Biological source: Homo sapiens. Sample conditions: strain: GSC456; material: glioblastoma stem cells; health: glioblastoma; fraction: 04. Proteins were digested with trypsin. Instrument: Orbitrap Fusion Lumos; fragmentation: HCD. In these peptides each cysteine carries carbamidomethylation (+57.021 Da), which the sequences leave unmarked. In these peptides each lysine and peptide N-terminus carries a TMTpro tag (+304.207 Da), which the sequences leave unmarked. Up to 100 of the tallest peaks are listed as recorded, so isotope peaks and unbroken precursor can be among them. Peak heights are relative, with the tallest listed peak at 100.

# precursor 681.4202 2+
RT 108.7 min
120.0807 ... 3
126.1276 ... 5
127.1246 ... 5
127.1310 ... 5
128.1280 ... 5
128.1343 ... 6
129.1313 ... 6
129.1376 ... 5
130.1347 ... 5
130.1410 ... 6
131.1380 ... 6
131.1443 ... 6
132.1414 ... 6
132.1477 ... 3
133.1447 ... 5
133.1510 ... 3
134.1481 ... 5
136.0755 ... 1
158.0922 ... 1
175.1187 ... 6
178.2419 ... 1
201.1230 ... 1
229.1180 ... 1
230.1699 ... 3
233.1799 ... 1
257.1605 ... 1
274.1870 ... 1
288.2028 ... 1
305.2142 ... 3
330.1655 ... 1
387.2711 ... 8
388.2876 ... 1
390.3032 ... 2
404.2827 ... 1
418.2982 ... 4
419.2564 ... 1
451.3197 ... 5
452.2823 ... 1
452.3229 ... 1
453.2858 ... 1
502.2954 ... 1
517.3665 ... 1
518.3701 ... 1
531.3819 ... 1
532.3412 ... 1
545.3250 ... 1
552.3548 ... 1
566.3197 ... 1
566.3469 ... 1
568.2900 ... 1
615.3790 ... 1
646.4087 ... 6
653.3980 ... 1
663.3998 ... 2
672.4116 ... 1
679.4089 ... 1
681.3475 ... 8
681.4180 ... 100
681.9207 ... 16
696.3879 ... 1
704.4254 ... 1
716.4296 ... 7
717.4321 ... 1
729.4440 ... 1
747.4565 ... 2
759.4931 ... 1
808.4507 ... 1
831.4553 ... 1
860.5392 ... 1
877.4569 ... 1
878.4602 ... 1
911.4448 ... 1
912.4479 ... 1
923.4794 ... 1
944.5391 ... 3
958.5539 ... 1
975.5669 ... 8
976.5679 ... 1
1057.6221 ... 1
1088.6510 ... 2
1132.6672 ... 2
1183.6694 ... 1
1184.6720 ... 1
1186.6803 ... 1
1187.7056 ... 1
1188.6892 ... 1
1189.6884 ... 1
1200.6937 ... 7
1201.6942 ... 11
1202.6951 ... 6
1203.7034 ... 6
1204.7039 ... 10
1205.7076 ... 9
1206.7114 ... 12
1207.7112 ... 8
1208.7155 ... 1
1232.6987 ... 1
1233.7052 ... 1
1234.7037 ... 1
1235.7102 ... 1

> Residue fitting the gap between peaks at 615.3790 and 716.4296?
The interval measures 101.0506 and matches threonine (T), residue mass 101.0477.

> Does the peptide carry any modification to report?
No, none.

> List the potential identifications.
ILDTIDIVR
Posterior probability: 99%

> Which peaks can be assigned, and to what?
175.1187 -> y1+, 274.1870 -> y2+, 387.2711 -> y3+, 502.2954 -> y4+, 615.3790 -> y5+, 716.4296 -> y6+, 831.4553 -> y7+, 944.5391 -> y8+, 418.2982 -> b1+, 531.3819 -> b2+, 646.4087 -> b3+, 747.4565 -> b4+, 860.5392 -> b5+, 975.5669 -> b6+, 1088.6510 -> b7+, 158.0922 -> y1-NH3+, 257.1605 -> y2-NH3+, 729.4440 -> b4-H2O+, 390.3032 -> a1+, 672.4116 -> precursor-H2O++, 681.4180 -> precursor++, 330.1655 -> internal-LDT, 305.2142 -> cleaved tag, 126.1276 -> reporter, 127.1246 -> reporter, 127.1310 -> reporter, 128.1280 -> reporter, 128.1343 -> reporter, 129.1313 -> reporter, 129.1376 -> reporter, 130.1347 -> reporter, 130.1410 -> reporter, 131.1380 -> reporter, 131.1443 -> reporter, 132.1414 -> reporter, 132.1477 -> reporter, 133.1447 -> reporter, 133.1510 -> reporter, 134.1481 -> reporter, 681.9207 -> precursor++ isotope, 717.4321 -> y6+ isotope, 976.5679 -> b6+ isotope